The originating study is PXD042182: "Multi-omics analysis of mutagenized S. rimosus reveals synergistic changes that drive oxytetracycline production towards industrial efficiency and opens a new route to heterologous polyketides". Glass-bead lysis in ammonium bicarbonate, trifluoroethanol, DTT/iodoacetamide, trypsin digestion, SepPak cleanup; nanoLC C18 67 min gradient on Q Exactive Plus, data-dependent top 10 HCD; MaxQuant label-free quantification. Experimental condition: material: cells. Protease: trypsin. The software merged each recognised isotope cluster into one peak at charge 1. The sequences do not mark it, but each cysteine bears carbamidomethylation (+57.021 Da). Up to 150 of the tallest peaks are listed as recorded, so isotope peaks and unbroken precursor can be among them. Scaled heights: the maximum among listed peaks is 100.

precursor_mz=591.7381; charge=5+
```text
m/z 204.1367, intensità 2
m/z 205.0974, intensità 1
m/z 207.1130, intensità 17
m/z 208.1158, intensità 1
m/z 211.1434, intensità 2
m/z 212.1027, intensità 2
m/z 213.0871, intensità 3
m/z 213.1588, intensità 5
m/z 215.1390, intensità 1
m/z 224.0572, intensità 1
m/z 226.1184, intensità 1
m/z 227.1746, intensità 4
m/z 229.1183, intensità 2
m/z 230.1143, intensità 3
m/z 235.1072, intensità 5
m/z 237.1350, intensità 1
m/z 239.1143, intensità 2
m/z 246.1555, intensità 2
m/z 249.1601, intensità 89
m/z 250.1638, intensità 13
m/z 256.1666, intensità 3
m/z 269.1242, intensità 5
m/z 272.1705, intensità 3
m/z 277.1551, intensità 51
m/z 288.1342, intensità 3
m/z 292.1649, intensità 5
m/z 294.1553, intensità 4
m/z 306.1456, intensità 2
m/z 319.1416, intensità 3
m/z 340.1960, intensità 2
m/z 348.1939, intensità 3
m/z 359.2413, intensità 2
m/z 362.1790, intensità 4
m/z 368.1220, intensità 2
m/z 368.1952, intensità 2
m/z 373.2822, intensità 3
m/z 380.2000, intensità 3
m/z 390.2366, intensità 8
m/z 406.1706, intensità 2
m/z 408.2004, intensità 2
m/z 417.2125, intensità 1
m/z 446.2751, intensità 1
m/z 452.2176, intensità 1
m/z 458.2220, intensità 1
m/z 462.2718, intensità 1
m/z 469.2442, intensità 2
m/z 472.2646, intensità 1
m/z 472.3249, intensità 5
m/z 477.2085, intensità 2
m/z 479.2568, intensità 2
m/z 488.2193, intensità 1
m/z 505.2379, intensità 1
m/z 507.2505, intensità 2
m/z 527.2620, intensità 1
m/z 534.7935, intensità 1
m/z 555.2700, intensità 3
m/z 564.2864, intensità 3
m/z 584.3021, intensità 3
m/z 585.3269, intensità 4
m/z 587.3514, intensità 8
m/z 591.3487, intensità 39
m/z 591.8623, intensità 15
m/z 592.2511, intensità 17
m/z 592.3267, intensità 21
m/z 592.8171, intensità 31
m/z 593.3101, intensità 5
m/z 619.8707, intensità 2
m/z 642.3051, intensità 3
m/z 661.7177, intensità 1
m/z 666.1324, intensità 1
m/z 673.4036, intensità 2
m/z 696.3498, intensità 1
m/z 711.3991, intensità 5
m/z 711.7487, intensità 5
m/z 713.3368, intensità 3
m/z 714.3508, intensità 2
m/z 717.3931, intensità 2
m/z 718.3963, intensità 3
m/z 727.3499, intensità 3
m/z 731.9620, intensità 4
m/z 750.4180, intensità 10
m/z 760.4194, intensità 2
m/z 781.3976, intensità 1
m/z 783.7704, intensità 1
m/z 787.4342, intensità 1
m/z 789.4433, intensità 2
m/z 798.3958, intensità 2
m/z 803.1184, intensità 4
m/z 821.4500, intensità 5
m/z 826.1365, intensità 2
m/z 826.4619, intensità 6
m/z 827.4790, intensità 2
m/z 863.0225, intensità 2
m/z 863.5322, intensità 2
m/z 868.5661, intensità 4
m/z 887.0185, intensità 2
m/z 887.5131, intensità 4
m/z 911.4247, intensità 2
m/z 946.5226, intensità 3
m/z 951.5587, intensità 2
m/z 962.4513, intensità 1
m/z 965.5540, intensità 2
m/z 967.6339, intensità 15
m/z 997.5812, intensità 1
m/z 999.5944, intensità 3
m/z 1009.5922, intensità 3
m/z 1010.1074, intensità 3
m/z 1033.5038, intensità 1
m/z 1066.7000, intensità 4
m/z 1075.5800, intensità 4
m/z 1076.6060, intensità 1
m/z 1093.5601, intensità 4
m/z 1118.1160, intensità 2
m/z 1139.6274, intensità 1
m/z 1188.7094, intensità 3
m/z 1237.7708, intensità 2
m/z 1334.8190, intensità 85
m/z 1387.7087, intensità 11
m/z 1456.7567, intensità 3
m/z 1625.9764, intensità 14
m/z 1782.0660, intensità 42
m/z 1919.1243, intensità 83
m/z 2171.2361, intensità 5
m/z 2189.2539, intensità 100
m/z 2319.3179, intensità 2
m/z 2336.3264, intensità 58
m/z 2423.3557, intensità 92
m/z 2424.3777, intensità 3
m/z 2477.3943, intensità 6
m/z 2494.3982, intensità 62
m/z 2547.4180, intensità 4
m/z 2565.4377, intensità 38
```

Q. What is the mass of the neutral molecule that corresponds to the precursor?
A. Applying (m/z − 1.00728) × 5 yields 2953.654 Da.

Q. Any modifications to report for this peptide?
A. No modification to report.

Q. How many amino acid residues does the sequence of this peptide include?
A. Its length is 27 residues.

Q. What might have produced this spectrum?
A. YLLAASFGNVHGVYKPGNVVLRPELLK (high)

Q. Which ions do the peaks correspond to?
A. 2189.2539 y20, 2423.3557 y22, 249.1601 a2, 1334.8190 y12, 1919.1243 y17, 2494.3982 y23, 2336.3264 y21, 277.1551 b2, 1782.0660 y16, 2565.4377 y24, 207.1130 internal SF-28, 967.6339 y8, 1625.9764 y14, 250.1638 a2 M+1, 390.2366 b3, 2477.3943 y23-17, 269.1242 internal PGN, 213.1588 internal VL, 2171.2361 y20-18, 235.1072 internal SF, 292.1649 internal YK, 227.1746 internal LL, 1066.7000 y9, 868.5661 y7, 294.1553 internal VHG, 2547.4180 y24-18, 731.9620 y13(2+), 2424.3777 y22 M+1, 256.1666 internal LAA, 230.1143 internal AAS, 1009.5922 y18(2+), 319.1416 internal FGN, 288.1342 internal ASF-18, 373.2822 y3, 406.1706 internal SFGN, 2319.3179 y21-17, 212.1027 internal AAS-18, 1237.7708 y11, 673.4036 y18(3+), 306.1456 internal ASF, 368.1952 internal PGNV, 951.5587 y17-17(2+), 408.2004 internal GNVH, 863.0225 y15(2+), 237.1350 internal VH, 208.1158 internal SF-28 M+1, 205.0974 internal FG

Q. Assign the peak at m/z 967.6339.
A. mz=967.6339; ion=y8; description=the last 8 residues (VLRPELLK), charge 1+

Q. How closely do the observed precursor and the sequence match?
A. Computed m/z 591.7381, giving 0.0 ppm error.

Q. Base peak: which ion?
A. The peak at m/z 2189.2539 comes from y20, that is, the last 20 residues (GNVHGVYKPGNVVLRPELLK), charge 1+.

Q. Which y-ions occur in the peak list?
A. y3, y7, y8, y9, y11, y12, y13, y14, y15, y16, y17, y18, y20, y21, y22, y23 and y24.